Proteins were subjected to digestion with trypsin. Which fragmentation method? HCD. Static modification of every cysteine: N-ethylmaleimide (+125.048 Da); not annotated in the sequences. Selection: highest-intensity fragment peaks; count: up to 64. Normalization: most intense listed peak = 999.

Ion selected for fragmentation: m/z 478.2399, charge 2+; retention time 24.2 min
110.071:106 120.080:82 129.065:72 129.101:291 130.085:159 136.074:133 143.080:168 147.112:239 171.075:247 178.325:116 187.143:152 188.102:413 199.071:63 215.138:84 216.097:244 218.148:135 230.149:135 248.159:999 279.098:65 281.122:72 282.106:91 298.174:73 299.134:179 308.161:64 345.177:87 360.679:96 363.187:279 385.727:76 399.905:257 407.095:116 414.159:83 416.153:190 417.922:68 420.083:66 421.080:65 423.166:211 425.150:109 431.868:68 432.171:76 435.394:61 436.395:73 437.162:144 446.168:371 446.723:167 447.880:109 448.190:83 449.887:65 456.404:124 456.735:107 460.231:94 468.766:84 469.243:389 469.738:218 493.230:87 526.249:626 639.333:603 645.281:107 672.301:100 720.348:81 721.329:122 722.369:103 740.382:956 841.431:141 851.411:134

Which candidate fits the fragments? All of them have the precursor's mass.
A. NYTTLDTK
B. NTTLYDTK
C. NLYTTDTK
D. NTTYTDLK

The peptide is NTTLYDTK (B). Matched ions (b and y): 4 for A, 8 for B, 4 for C and 5 for D.

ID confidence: secure
Labelled peaks: 147.112 is y1, 248.159 is y2, 363.187 is y3, 526.249 is y4, 639.333 is y5, 740.382 is y6, 841.431 is y7, 216.097 is b2, 129.101 is y1-H2O, 130.085 is y1-NH3, 230.149 is y2-H2O, 345.177 is y3-H2O, 722.369 is y6-H2O, 199.071 is b2-NH3, 299.134 is b3-H2O, 188.102 is a2, 187.143 is internal-TL-CO, 215.138 is internal-TL, 279.098 is internal-YD, 493.230 is internal-TLYD, 136.074 is imm(Y)